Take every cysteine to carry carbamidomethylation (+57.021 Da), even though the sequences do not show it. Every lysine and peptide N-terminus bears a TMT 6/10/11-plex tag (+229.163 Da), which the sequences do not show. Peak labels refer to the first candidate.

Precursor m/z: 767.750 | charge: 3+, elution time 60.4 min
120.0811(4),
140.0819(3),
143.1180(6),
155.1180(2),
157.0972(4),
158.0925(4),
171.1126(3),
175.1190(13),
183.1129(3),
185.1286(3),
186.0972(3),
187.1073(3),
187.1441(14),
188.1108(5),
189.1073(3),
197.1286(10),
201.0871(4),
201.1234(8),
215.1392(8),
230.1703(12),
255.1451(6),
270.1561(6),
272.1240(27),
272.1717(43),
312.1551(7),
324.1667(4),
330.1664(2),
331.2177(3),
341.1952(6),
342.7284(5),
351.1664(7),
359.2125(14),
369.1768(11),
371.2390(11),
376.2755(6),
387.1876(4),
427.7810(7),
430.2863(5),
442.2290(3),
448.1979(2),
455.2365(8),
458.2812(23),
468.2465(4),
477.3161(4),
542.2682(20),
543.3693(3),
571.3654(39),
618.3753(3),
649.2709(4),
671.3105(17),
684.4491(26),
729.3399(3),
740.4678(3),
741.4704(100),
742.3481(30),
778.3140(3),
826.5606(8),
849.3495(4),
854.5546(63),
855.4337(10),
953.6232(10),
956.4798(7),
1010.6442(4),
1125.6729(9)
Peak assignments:
175.1190: y1
448.1979: y3
649.2709: y5
778.3140: y6
849.3495: y7
359.2125: b1
458.2812: b2
571.3654: b3
684.4491: b4
741.4704: b5
854.5546: b6
953.6232: b7
1010.6442: b8
1125.6729: b9
158.0925: y1-NH3
270.1561: y2-H2O
331.2177: a1
430.2863: a2
543.3693: a3
826.5606: a6
143.1180: int. LG-CO
157.0972: int. VG
171.1126: int. LG
185.1286: int. IA
187.1441: int. LT-CO
197.1286: int. LT-H2O
201.0871: int. AE
215.1392: int. LT
272.1240: int. VGD
312.1551: int. DLT-H2O
330.1664: int. DLT
387.1876: int. GDLT
230.1703: cleaved tag
Top candidate: EVLLGIVGDLTIAESNCP(ox)R
Probability correct: 50%
Alternatives: something else [50%]
Neutral mass: 2300.228 Da

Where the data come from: Sample origin: Mus musculus. Sample details: strain: C57BL/6 background; material: tibialis anterior muscle; health: mixed: healthy and Duchenne muscular dystrophy models; time: 16 weeks of age; multiplexed genotypes: wild type, mdx, mdx52 (3 mice each); fraction: IEF fraction 20. Protein cleavage by trypsin. These are HCD spectra acquired on Q Exactive.